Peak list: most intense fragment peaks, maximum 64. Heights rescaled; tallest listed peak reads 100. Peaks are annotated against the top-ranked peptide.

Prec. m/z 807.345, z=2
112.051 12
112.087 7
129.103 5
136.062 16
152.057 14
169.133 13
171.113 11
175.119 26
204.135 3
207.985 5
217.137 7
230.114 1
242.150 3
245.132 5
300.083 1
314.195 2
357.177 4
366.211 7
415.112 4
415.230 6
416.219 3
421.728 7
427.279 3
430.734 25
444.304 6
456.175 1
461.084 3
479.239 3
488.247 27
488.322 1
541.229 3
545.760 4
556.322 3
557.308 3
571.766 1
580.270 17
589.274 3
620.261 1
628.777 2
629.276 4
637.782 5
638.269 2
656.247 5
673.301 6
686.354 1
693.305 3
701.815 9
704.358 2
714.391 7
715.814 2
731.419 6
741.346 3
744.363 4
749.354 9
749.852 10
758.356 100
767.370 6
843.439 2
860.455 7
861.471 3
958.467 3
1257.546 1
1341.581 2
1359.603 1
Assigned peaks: {"y1 +R": 175.119, "y3 +IR": 444.304, "y6 +GTE": 731.419, "y7 +E": 860.455, "y7^2": 430.734, "y8^2 +D": 488.247, "y9^2 +D": 545.760, "b2 +LG": 171.113, "b3 +A": 242.150, "b4 +D": 357.177, "y2-17": 314.195, "y3-17": 427.279, "y4-17": 556.322, "y6-17": 714.391, "y7-17": 843.439, "y7-18^2": 421.728, "y8-17": 958.467, "y8-18^2": 479.239, "y10-98^2": 580.270, "y11-98^2": 637.782, "y12-98^2": 673.301, "y13-98^2": 701.815, "b6-98": 541.229, "b7-98": 656.247, "b13-98": 1341.581, "p-98^2": 758.356, "immonium R-17": 112.087}
Match: LGADS(+79.97)DDEGTEIRR (confidence 0.99)
Molecular formula: C60H101N20O30P | Calculated mass: 1612.6730 Da | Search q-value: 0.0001 | Source protein: TORC1 subunit TCO89 (NCU04795, Q7S6P0) | Location: 444-457 | Taxon: Neurospora crassa | Measured neutral mass: 1612.675 Da | Residues the ladder does not order: L1-G2, G9-E11, I12-R13

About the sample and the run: The material is from Neurospora crassa. enzyme=trypsin. Recorded on Q Exactive.